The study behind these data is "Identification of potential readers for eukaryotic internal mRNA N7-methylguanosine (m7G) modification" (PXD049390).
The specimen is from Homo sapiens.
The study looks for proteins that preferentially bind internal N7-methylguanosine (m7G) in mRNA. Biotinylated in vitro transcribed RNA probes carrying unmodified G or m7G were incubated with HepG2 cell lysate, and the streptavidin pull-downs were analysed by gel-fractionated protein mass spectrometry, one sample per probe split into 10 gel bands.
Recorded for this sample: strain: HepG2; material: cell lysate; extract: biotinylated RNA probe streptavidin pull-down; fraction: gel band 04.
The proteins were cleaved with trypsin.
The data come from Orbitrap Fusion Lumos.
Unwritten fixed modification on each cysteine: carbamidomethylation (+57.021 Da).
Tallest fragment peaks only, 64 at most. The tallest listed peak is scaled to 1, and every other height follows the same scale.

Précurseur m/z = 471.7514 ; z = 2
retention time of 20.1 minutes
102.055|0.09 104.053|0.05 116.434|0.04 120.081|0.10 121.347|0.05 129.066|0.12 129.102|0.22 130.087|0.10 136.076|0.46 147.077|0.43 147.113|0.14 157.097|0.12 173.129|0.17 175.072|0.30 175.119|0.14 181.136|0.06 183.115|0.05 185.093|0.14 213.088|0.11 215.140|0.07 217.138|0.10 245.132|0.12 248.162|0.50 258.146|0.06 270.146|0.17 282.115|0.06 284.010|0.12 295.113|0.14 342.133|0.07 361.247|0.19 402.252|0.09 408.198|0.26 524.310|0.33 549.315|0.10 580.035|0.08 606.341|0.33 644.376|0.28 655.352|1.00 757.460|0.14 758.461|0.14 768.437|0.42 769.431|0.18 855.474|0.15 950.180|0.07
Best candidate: SSIMYLTK
ID confidence: very high
Elemental formula: C42H71N9O13S; Precursor error: -1.0 ppm; Explained intensity: 64%; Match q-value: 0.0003; Observed mass: 941.488 Da; Residues the ladder does not order: none
Fragment assignments:
- y1+, 147.113
- y2+, 248.162
- y3+, 361.247
- y4+, 524.310
- y5+, 655.352
- y6+, 768.437
- y7+, 855.474
- b2+, 175.072
- y1-H2O+, 129.102
- y1-NH3+, 130.087
- b3-H2O+, 270.146
- a2+, 147.077
- internal-LT, 215.140
- internal-IM-CO, 217.138
- internal-IM, 245.132
- internal-MY, 295.113
- internal-IMY, 408.198
- imm(M), 104.053
- imm(Y), 136.076